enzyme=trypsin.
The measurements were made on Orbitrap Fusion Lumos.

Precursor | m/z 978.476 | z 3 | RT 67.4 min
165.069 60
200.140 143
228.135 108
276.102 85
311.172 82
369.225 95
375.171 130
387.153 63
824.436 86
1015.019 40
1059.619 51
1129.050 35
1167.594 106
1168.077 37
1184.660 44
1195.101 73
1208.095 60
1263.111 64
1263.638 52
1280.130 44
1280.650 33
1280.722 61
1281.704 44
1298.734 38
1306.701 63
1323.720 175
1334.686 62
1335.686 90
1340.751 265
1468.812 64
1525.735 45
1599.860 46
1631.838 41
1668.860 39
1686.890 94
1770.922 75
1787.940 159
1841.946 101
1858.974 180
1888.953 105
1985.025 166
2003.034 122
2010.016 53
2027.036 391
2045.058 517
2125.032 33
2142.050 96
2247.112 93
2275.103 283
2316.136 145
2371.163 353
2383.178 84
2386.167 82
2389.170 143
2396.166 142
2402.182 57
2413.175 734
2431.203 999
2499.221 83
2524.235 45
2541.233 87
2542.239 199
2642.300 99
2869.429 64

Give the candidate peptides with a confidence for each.
#1 NLM(+15.99)QPSSDWATSMQPPSPPRPSRPPR (prob. 99%)

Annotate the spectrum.
a2: 200.140
b2: 228.135
int. M(+15.99)Q: 276.102
b3-CH4SO: 311.172
y3: 369.225
b3: 375.171
int. PSSD: 387.153
y9: 1059.619
y23(2+): 1280.130
y12-NH3: 1323.720
y12: 1340.751
y13: 1468.812
y14: 1599.860
y15: 1686.890
y16-NH3: 1770.922
y16: 1787.940
y17-NH3: 1841.946
y17: 1858.974
y18-H2O: 2027.036
y18: 2045.058
y20: 2247.112
y21-H2O: 2316.136
y22-H2O: 2413.175
y22: 2431.203
y23-H2O: 2541.233
y23-NH3: 2542.239
y24-CH4SO: 2642.300

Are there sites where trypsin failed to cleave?
Missed sites: 0.